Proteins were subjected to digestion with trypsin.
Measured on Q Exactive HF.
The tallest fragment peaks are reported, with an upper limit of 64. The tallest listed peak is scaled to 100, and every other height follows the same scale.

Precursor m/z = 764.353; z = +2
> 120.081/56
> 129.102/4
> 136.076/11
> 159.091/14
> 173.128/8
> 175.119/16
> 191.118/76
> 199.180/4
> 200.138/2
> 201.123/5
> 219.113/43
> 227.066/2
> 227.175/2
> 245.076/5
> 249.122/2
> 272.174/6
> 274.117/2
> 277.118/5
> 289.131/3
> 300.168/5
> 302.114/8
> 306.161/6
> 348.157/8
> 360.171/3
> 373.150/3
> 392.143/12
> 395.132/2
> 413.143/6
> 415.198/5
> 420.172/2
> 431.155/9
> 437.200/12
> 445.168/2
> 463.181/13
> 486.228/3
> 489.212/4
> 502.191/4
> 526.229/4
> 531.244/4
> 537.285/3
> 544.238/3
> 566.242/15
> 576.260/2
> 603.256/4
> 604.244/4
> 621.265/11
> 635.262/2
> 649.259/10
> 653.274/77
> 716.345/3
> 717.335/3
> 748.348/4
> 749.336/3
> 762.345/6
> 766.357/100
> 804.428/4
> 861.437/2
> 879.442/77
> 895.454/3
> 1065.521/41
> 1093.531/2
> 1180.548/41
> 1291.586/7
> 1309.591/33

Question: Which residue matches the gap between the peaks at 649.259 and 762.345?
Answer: The difference is 113.086, which corresponds to leucine or isoleucine (L/I), residue mass 113.084.

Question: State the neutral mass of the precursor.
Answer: 1526.691 Da, i.e. (m/z − 1.00728) × 2.

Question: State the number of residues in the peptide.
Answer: It has 12 residues.

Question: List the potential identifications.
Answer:
  AFEDWLLSEMMR | secure

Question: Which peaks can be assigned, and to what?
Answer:
y1+: 175.119
y2+: 306.161
y3+: 437.200
y4+: 566.242
y5+: 653.274
y6+: 766.357
y7+: 879.442
y8+: 1065.521
y9+: 1180.548
y10+: 1309.591
b2+: 219.113
b3+: 348.157
b4+: 463.181
b5+: 649.259
b6+: 762.345
y2-NH3+: 289.131
y3-NH3+: 420.172
y5-H2O+: 635.262
y6-H2O+: 748.348
y6-NH3+: 749.336
y7-H2O+: 861.437
y10-H2O+: 1291.586
b4-H2O+: 445.168
a2+: 191.118
a5+: 621.265
LS-CO internal: 173.128
LL-CO internal: 199.180
LS internal: 201.123
ED-H2O internal: 227.066
LL internal: 227.175
ED internal: 245.076
FE-CO internal: 249.122
WL-CO internal: 272.174
DW-CO internal: 274.117
FE internal: 277.118
WL internal: 300.168
DW internal: 302.114
FED internal: 392.143
EDW-H2O internal: 413.143
DWL internal: 415.198
EDW internal: 431.155
EDWL internal: 544.238
imm. F: 120.081
imm. W: 159.091

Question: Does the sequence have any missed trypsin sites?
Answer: Missed sites: 0.

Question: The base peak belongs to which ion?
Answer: The ion y6+ gives the peak at m/z 766.357; it corresponds to the last 6 residues (LSEMMR), charge 1+.